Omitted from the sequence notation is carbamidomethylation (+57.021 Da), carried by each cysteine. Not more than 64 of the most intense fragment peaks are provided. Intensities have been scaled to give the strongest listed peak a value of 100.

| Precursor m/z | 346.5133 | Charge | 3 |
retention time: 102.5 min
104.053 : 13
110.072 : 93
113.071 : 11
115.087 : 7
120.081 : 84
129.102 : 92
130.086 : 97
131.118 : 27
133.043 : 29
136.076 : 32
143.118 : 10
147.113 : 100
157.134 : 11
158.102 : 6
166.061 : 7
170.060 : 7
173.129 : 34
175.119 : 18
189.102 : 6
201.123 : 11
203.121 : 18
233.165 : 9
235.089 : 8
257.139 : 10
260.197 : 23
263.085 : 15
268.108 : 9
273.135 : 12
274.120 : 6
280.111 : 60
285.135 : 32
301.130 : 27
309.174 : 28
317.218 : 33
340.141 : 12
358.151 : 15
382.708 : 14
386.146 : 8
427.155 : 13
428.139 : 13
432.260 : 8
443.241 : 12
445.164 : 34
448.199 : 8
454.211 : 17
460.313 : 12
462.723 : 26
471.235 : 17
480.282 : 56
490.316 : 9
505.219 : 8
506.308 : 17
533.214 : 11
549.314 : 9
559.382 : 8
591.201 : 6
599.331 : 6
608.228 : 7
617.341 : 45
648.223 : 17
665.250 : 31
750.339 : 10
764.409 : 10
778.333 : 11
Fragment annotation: immonium H (110.07), immonium F (120.08), y1-H2O (129.10), y1-NH3 (130.09), immonium C(cam) (133.04), immonium Y (136.08), y1 (147.11), internal-FH-CO (257.14), y2 (260.20), internal-HY-CO (273.14), b2 (274.12), internal-FH (285.14), internal-HY (301.13), y5++ (309.17), y3 (317.22), internal-HYG (358.15), y6++ (382.71), internal-CFH (445.16), internal-FHY (448.20), y7-NH3++ (454.21), y7++ (462.72), internal-HYGI (471.24), y4 (480.28), internal-FHYG (505.22), internal-CFHY (608.23), y5 (617.34), a6 (750.34), y6 (764.41), b6 (778.33)
Assignment: LCFHYGIK (0.99)
Calculated mass: 1036.5164 Da
Precursor mass error: +1.6 ppm
Share of listed intensity explained: 67%
Protein's organism: Homo sapiens

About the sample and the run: The sample under study is from Homo sapiens. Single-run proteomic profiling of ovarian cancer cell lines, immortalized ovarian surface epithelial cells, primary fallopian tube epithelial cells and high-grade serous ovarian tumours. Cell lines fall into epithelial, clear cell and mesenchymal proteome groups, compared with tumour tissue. The sample: material: cell line; strain: KURAMOCHI. Enzymatic digestion was performed using trypsin. Frag. method: HCD.